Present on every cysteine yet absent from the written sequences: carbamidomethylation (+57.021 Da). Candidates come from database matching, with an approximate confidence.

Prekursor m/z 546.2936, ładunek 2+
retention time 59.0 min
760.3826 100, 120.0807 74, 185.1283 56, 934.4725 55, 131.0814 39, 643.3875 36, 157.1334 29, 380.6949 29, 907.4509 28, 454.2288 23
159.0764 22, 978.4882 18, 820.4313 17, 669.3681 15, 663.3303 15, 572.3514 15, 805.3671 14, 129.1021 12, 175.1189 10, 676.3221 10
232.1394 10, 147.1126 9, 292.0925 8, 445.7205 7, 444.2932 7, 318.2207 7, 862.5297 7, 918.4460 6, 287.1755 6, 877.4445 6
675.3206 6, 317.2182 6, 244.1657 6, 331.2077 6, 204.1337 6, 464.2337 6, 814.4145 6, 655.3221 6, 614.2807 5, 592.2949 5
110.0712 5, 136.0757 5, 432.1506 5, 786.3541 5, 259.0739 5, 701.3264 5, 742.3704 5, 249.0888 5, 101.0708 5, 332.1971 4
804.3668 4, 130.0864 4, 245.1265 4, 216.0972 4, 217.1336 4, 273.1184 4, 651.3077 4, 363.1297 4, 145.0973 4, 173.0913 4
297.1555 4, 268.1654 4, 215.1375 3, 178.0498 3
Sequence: IAFPAQTTDK
Estimated confidence: 0.45
Competing matches: LAFPAQTTDK (confidence 0.45)
Peaks accounted for for the leading candidate:
147.1126: y1
464.2337: y4
592.2949: y5
663.3303: y6
760.3826: y7
380.6949: y7++
907.4509: y8
454.2288: y8++
978.4882: y9
185.1283: b2
332.1971: b3
129.1021: y1-H2O
130.0864: y1-NH3
742.3704: y7-H2O
445.7205: y8-NH3++
157.1334: a2
217.1336: int FP-CO
245.1265: int FP
297.1555: int PAQ
614.2807: int PAQTTD
101.0708: immonium Q
120.0807: immonium F

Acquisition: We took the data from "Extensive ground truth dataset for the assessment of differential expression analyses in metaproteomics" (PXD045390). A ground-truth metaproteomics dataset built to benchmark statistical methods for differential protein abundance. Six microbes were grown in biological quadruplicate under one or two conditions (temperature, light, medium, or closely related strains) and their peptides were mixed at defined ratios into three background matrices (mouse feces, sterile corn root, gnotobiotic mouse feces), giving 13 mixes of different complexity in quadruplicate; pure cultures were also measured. The digest was prepared with trypsin. Spectra from Orbitrap Exploris 480, fragmentation method HCD.